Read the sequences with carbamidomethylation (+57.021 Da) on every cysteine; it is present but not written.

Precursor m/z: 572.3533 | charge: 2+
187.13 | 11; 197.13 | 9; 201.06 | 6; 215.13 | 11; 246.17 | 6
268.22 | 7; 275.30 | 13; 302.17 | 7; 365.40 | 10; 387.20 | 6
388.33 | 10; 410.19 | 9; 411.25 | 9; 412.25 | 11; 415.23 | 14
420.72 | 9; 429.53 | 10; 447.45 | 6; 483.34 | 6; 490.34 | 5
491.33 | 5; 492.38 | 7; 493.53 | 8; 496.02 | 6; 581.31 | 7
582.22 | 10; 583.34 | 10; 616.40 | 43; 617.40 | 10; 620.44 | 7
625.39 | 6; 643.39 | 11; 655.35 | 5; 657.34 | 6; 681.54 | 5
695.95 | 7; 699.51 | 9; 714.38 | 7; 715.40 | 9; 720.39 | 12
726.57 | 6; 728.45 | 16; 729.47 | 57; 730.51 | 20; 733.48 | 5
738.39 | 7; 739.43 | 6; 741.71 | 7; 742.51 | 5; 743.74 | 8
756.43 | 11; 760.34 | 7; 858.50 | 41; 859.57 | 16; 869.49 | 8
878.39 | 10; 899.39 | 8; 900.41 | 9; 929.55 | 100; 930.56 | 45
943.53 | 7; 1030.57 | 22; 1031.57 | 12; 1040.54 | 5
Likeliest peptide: ITAEIDIIKK [99%]
PTMs: none | Monoisotopic mass: 1142.6911 Da | Error: +0.8 ppm | Bond coverage: 8 of 9 | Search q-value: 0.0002 | Observed mass: 1142.692 Da
Peak identities:
y8	929.55
y6	729.47
y8 iso1	930.56
y5	616.40
y7	858.50
y9	1030.57
y6 iso1	730.51
y7 iso1	859.57
a7	728.45
b4	415.23
y2	275.30
y9 iso1	1031.57
b2	215.13
b7	756.43
a2	187.13
b6	643.39
y5 iso1	617.40
y3	388.33
y6(2+)	365.40
y7-H2O(2+)	420.72
b2-H2O	197.13
b8	869.49
b3-H2O	268.22
b7-H2O	738.39
y4-H2O	483.34
b6-H2O	625.39
a4	387.20

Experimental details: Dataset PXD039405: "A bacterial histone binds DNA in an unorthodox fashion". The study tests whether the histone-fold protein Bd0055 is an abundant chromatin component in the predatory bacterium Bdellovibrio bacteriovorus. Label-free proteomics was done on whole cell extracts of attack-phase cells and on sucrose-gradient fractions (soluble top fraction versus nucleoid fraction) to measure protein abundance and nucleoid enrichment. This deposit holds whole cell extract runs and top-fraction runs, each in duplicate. Conditions of this sample: organism: Bdellovibrio bacteriovorus; material: cells; extract: sucrose gradient top fraction (soluble cytosolic proteins); method: LTQ Orbitrap Velos, CID, 120 min stepped gradient. The peptides result from digestion with trypsin. Fragmentation was carried out by CID. The fragment scans are low resolution (about ±0.5 m/z).